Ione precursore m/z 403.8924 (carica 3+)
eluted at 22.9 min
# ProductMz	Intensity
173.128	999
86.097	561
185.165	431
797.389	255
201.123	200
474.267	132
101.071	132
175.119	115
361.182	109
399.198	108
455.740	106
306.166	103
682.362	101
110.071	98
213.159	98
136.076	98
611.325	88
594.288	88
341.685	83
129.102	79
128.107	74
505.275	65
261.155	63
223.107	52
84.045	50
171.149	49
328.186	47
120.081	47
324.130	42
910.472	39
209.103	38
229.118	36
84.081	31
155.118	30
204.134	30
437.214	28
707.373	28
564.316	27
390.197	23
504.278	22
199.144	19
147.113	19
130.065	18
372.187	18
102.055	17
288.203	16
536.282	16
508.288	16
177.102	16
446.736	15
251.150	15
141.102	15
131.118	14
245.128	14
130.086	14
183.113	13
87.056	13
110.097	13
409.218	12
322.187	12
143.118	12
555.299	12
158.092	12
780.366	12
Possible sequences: {"TVVIDAHLGER": "99%"}
Modified residues: none | Calculated mass: 1208.6513 Da | Mass error: +3.3 ppm | Intensity explained: 80% | Bond coverage: 8 of 10 | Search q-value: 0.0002 | From protein: Iron-sulfur cluster-binding protein (Cthe_1269, A3DEX2) | Residues: 84-94 | Protein's organism: Acetivibrio thermocellus | Precursor neutral mass: 1208.655 Da | Order not fixed by the main ion series: T1-V2, G9-E10
Annotated peaks: Imm-E-H2O at 84.045, Imm-L/I at 86.097, Imm-E at 102.055, Imm-H at 110.071, y1-NH3 at 158.092, int(VV-CO) at 171.149, a2 at 173.128, y1 at 175.119, b2-H2O at 183.113, int(VI-CO) at 185.165, int(VV) at 199.144, b2 at 201.123, int(AH) at 209.103, int(VI) at 213.159, int(ID) at 229.118, int(HL) at 251.150, y5++ at 306.166, int(AHL) at 322.187, int(DAH) at 324.130, int(VID) at 328.186, y6++ at 341.685, y3 at 361.182, y7-H2O++ at 390.197, y7++ at 399.198, int(IDAH) at 437.214, y8-H2O++ at 446.736, y8++ at 455.740, y4 at 474.267, y9++ at 505.275, y5 at 611.325, y6 at 682.362, y7-NH3 at 780.366, y7 at 797.389, y8 at 910.472

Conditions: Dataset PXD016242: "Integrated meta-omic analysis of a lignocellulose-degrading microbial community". Conditions of this sample: organism: SEM1b microbial consortium (Ruminiclostridium thermocellum, Coprothermobacter proteolyticus, Methanothermobacter thermautotrophicus and others); material: cells from culture; medium: spruce cellulose medium; time: 23 h. Digestion enzyme: trypsin. These are HCD spectra acquired on Q Exactive.